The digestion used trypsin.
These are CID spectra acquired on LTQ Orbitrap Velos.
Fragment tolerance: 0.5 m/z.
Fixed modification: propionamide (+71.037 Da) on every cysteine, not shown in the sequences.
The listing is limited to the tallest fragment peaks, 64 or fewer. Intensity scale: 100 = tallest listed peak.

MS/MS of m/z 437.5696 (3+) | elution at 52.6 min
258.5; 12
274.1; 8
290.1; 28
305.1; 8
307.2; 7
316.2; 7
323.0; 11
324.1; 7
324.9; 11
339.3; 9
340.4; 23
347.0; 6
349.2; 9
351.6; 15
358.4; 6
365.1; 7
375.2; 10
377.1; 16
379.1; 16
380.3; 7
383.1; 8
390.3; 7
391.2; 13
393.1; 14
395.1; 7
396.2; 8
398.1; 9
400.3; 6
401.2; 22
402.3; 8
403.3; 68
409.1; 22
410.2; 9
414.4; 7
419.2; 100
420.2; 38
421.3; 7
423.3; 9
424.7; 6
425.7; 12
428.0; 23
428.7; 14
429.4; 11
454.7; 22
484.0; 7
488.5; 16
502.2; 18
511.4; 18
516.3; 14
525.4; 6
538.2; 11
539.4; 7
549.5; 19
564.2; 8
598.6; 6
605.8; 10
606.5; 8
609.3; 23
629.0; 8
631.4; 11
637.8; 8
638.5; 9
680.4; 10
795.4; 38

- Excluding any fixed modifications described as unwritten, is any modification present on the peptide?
  No modifications to list.

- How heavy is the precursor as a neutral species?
  M = (m/z − 1.00728) × 3 = 1309.687 Da.

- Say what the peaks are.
  290.1 -> y2, 403.3 -> y3, 516.3 -> y4, 631.4 -> y5, 316.2 -> y5^2+, 538.2 -> b5, 609.3 -> b6, 305.1 -> b6^2+, 680.4 -> b7, 795.4 -> b8, 398.1 -> b8^2+, 454.7 -> b9^2+, 511.4 -> b10^2+

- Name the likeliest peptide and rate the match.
  1. TPPELAADLIDR | 0.99

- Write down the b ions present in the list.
  b5, b6, b7, b8, b9 and b10.

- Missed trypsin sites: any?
  It has none.